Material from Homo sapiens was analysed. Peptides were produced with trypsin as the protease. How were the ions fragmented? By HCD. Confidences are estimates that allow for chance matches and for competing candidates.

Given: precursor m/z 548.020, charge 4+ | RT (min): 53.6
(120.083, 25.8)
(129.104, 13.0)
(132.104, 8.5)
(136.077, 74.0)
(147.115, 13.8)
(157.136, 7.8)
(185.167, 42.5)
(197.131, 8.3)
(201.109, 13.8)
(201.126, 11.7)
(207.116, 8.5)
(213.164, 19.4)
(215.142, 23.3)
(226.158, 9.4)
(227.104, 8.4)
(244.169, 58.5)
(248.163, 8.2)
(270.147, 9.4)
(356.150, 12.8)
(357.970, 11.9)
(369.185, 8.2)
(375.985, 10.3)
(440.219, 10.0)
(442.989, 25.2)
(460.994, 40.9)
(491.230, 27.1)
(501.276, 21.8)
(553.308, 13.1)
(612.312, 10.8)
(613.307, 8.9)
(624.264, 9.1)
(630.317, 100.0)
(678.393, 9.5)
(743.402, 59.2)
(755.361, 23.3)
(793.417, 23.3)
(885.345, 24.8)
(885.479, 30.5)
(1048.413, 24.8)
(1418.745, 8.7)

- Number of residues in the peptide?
  18 residues in total.

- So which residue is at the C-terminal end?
  It is lysine (K).

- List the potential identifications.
  DLHEEM(ox)NYITAIIEEQPK (high)

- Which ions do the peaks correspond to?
  630.32 [y5], 136.08 [immonium Y], 743.40 [y6], 244.17 [y2], 1048.41 [b8], 885.35 [b7], 215.14 [int. IT], 501.28 [y4], 147.12 [y1], 129.10 [y1-H2O], 201.13 [a2], 612.31 [y5-H2O], 226.16 [y2-H2O], 624.26 [b5], 1418.75 [y12], 197.13 [int. IT-H2O]